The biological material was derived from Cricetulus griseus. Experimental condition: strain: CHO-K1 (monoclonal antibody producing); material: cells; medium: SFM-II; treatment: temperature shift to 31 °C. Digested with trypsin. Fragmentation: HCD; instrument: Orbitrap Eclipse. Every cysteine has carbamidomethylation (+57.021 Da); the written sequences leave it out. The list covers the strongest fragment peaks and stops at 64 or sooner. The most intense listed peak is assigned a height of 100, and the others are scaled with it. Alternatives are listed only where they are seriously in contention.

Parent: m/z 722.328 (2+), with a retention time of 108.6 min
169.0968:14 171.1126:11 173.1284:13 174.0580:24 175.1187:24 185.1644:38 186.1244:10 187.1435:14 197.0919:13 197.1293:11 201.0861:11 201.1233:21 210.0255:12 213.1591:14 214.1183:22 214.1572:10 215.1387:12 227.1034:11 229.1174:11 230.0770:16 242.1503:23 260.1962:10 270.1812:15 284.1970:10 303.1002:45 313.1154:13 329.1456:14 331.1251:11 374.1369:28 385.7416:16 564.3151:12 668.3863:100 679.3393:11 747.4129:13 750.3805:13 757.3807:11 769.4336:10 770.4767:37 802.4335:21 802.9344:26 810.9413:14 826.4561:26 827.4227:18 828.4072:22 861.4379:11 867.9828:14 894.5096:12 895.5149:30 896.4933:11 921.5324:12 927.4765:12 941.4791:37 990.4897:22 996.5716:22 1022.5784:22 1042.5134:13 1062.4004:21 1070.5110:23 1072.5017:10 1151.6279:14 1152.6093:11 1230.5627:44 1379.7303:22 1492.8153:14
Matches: {"[Acetyl]-MEAEDGTPPLWR": "99%"}
Theoretical neutral mass: 1442.6500 Da
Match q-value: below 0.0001
Order not fixed by the main ion series: P8-W11
Peak assignments:
y5+ 668.3863
b2+ 303.1002
y8+ 941.4791
b3+ 374.1369
y7+ 826.4561
b1+ 174.0580
y1+ 175.1187
y6+ 769.4336
Likely co-fragmented peptide: VNDTIQIDLETGKITDFIK (3+, m/z 721.72): b2+ 214.1183, y2+ 260.1962, b3+ 329.1456, y8+ 921.5324, y10+ 1151.6279, y12+ 1379.7303, y13+ 1492.8153